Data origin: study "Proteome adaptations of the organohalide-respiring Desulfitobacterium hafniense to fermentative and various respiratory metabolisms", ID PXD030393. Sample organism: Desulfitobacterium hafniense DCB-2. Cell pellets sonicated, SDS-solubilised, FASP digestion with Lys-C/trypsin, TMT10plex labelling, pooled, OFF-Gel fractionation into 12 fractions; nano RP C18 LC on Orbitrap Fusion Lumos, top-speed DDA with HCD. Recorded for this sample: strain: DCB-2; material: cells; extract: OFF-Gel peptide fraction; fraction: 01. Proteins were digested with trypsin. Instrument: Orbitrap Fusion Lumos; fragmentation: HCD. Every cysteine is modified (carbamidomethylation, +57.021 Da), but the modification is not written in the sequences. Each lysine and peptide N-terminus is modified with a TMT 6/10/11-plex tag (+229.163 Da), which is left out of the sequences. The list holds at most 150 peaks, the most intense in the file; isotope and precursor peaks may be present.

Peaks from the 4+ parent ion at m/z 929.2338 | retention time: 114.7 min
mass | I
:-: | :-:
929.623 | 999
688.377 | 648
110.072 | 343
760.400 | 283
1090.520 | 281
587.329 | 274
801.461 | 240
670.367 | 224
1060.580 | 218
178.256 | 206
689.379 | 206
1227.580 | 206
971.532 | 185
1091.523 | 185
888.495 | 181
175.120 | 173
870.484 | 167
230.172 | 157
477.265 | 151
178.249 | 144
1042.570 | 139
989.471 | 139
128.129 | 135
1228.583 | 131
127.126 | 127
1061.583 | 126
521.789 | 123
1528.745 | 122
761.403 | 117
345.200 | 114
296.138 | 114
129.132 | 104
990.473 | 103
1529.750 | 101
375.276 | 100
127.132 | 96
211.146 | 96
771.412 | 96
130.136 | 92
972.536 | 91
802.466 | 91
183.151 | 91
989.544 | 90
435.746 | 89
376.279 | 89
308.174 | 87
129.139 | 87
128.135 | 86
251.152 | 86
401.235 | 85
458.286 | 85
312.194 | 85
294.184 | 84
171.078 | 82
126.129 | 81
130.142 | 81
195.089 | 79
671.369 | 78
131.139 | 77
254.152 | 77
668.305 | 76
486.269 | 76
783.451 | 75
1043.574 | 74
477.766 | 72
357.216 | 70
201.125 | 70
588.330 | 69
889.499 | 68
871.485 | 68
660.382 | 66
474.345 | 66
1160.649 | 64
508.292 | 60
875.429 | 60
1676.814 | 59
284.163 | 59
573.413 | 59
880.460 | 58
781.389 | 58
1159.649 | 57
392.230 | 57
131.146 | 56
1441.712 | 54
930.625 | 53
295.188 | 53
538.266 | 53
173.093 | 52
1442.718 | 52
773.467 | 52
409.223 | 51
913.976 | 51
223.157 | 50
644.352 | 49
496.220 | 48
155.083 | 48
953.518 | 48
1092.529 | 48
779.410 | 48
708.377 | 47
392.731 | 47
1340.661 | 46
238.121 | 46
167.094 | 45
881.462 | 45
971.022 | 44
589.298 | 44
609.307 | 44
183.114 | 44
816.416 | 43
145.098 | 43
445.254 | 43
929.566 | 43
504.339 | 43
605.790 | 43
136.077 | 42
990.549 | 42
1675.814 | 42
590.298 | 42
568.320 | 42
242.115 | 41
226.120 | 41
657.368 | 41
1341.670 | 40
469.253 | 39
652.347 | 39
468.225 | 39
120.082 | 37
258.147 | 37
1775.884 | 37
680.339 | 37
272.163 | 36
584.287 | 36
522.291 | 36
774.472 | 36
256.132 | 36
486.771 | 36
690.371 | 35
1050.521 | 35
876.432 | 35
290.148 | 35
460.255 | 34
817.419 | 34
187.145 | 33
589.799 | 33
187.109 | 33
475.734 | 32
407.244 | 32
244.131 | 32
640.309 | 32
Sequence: DLETISTAVTAAETGHLVFSTLHTNDATQAVDR
Confidence: confident
Could also be: n/a
Modified residues: only the fixed ones; Precursor error: +8.4 ppm; Intensity explained: 64%; Bonds covered: 22 of 32; Protein match: Twitching motility protein (Dhaf_3527, B8FQ84); Residues: 207-239; Organism: Desulfitobacterium hafniense
Labelled peaks: 110.07 = immonium H | 120.08 = immonium F | 126.13 = reporter | 127.13 = reporter | 127.13 = reporter | 128.13 = reporter | 128.14 = reporter | 129.13 = reporter | 129.14 = reporter | 130.14 = reporter | 130.14 = reporter | 131.14 = reporter | 131.15 = reporter | 145.10 = int. TA-CO | 155.08 = int. TA-H2O | 167.09 = int. GH-CO | 173.09 = int. TA | 175.12 = y1 | 183.11 = int. IS-H2O | 195.09 = int. GH | 201.13 = int. IS | 223.16 = int. HL-CO | 226.12 = int. TAA-H2O | 230.17 = intact tag | 244.13 = int. TAA | 251.15 = int. HL | 254.15 = int. TAV-H2O | 272.16 = int. TAV | 290.15 = y2 | 296.14 = int. TGH | 308.17 = int. GHL | 345.20 = b1 | 407.24 = int. GHLV | 409.22 = int. TGHL | 458.29 = b2 | 460.26 = y4 | 587.33 = b3 | 588.33 = b3 isotope | 660.38 = a4 | 670.37 = b4-H2O | 671.37 = b4-H2O isotope | 688.38 = b4 | 689.38 = b4 isotope | 760.40 = y7 | 761.40 = y7 isotope | 773.47 = a5 | 774.47 = a5 isotope | 783.45 = b5-H2O | 801.46 = b5 | 802.47 = b5 isotope | 870.48 = b6-H2O | 871.49 = b6-H2O isotope | 875.43 = y8 | 876.43 = y8 isotope | 888.50 = b6 | 889.50 = b6 isotope | 913.98 = b16^2 | 971.53 = b7-H2O | 972.54 = b7-H2O isotope | 989.47 = y9 | 989.54 = b7 | 990.47 = y9 isotope | 990.55 = b7 isotope | 1042.57 = b8-H2O | 1043.57 = b8-H2O isotope | 1060.58 = b8 | 1061.58 = b8 isotope | 1090.52 = y10 | 1091.52 = y10 isotope | 1092.53 = y10 2nd isotope | 1159.65 = b9 | 1160.65 = b9 isotope | 1227.58 = y11 | 1228.58 = y11 isotope | 1340.66 = y12 | 1341.67 = y12 isotope | 1441.71 = y13 | 1442.72 = y13 isotope | 1528.75 = y14 | 1529.75 = y14 isotope | 1675.81 = y15 | 1676.81 = y15 isotope